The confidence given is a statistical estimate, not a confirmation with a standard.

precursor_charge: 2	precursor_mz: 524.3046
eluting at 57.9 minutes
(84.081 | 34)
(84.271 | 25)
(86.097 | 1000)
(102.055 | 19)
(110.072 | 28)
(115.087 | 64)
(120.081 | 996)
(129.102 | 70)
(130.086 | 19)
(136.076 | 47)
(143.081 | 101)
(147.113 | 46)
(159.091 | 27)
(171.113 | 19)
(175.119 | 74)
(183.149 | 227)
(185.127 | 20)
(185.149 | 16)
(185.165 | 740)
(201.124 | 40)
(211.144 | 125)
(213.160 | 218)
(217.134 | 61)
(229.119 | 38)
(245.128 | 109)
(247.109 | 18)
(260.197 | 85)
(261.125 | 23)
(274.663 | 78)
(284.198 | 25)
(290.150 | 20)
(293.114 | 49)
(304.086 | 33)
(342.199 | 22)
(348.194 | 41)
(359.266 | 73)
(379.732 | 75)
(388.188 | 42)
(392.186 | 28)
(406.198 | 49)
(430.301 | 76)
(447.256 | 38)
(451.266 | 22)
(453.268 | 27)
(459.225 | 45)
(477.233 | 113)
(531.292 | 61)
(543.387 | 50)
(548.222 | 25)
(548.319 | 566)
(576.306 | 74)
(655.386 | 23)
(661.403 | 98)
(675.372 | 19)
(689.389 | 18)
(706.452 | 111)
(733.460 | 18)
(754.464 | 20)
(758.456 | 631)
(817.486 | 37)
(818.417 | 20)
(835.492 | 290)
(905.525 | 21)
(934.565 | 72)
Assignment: AAFPLPYIR (prob. 99%)
Mods: none; Elemental formula: C52H78N12O11; Theoretical neutral mass: 1046.5913 Da; Backbone bonds with an ion: 6 of 8; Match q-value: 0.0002; Order taken from the database: Y7-I8
Peak identities:
| m/z | ion |
|---|---|
| 86.10 | immonium L/I |
| 115.09 | a2 |
| 120.08 | immonium F |
| 136.08 | immonium Y |
| 143.08 | b2 |
| 175.12 | y1 |
| 183.15 | int(PL-CO) |
| 211.14 | int(PL) |
| 217.13 | int(FP-CO) |
| 245.13 | int(FP) |
| 261.13 | int(PY) |
| 274.66 | y4^2 |
| 290.15 | b3 |
| 379.73 | y6^2 |
| 451.27 | y3 |
| 453.27 | y7^2 |
| 531.29 | y4-NH3 |
| 548.32 | y4 |
| 661.40 | y5 |
| 758.46 | y6 |
| 905.53 | y7 |
Likely also present: IVEYLAVLK/2 at m/z 524.33, with y1 147.11, b2 213.16, y2 260.20, b3 342.20, y3 359.27, y4 430.30, y5 543.39, b6 689.39, y6 706.45, y7 835.49, y8 934.57

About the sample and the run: This sample is of Maribacter sp. MAR_2009_72 origin. Recorded for this sample: strain: MAR_2009_72 (DSM 29384); material: cells; medium: HaHa_100V with 0.3 g/L casamino acids; treatment: galactose; dose: 2 g/L; time: harvest at OD600 0.25. Enzyme: trypsin. Acquisition details: instrument Q Exactive HF, fragmentation HCD.